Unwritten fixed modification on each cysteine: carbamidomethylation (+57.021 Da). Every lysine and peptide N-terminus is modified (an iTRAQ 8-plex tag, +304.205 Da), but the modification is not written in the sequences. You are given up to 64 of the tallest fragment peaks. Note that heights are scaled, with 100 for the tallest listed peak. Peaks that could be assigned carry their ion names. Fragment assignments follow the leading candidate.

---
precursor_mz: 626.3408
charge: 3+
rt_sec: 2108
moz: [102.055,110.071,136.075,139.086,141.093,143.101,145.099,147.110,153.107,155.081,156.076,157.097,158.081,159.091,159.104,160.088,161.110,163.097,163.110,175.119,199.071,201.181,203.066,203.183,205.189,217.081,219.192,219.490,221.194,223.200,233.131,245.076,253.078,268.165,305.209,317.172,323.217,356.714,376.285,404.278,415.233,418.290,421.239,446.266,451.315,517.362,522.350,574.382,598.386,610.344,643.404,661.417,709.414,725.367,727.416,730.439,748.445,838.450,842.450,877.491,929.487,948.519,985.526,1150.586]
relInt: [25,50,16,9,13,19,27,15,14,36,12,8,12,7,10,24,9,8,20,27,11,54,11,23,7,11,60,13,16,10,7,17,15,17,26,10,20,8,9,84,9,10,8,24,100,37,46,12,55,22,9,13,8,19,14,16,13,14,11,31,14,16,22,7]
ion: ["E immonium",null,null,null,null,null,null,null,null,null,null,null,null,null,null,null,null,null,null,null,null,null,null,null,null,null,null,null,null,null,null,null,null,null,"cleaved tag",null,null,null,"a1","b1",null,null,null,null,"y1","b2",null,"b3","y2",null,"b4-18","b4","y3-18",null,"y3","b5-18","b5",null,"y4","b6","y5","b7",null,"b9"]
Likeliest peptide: VIGSSEASDEFK - 99%
Modified residues: only the fixed ones; Formula: C68[13C]14H133N19[15N]2O28; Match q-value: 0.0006; Protein match: Putative receptor-type tyrosine-protein phosphatase S-like (C7M84_012136, A0A423SZL7); Location: 945-956; Species: Penaeus vannamei; Neutral mass: 1876.001 Da; Residues whose order the peaks leave open: none

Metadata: This sample is of Penaeus vannamei origin. Experimental condition: material: hepatopancreas; treatment: white spot syndrome virus infection; time: 12 h post infection. Peptides were generated by digestion with trypsin. The mass spectrometer was Q Exactive HF.